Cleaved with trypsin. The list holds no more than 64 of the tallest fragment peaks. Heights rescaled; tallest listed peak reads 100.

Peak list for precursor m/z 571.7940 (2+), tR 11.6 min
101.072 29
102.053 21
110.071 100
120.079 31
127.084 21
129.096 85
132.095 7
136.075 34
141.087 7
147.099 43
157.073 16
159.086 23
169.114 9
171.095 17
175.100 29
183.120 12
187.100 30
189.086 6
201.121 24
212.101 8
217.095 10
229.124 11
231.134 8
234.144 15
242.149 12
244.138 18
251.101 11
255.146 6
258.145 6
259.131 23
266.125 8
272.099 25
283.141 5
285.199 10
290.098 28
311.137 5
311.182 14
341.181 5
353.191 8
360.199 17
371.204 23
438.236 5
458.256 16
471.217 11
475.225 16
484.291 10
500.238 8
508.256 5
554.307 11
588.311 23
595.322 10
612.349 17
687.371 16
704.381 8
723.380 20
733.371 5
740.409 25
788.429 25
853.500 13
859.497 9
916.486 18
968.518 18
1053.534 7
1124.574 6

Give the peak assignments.
* 234.144 = y2
* 371.204 = y3
* 484.291 = y4
* 612.349 = y5
* 740.409 = y6
* 853.500 = y7
* 968.518 = y8
* 290.098 = b3
* 353.191 = y3-H2O
* 595.322 = y5-NH3
* 723.380 = y6-NH3
* 101.072 = Q immonium
* 110.071 = H immonium

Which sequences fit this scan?
SSDLQQIHSK (confidence 99%)